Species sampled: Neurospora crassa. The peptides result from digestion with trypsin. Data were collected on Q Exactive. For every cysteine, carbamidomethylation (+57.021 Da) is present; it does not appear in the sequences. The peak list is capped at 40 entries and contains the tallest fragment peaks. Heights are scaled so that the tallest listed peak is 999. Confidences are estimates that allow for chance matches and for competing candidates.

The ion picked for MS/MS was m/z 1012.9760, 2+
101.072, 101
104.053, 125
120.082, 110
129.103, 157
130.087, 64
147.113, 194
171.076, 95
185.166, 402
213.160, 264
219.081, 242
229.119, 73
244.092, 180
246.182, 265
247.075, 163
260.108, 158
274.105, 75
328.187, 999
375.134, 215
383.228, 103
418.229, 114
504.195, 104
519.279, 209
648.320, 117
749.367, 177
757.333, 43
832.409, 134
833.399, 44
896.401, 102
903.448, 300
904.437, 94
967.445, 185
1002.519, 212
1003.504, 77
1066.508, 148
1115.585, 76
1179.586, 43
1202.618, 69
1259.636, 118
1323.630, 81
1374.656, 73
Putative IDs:
#1 VLDMQDGSIVAM(+15.99)TETGDVK | secure, 99%
Modifications: oxidation on M12
Formula: C83H141N21O33S2
Matched intensity: 80%
Backbone bonds with an ion: 12 of 18
Residues the ladder does not order: V1-L2, M4-S8, G16-D17
Fragment matches:
b3 328.187
a2 185.166
y9-CH4SO 903.448
y2 246.182
b2 213.160
internal AM(+15.99) 219.081
internal DMQ 375.134
y5 519.279
y1 147.113
y9 967.445
internal QD 244.092
y7 749.367
internal DM 247.075
internal MQ 260.108
y1-H2O 129.103
y10 1066.508
y8-CH4SO 832.409
immonium M 104.053
y6 648.320
y4 418.229
y8 896.401
immonium Q 101.072
internal TGD 274.105
internal LD 229.119
y1-NH3 130.087
y11 1179.586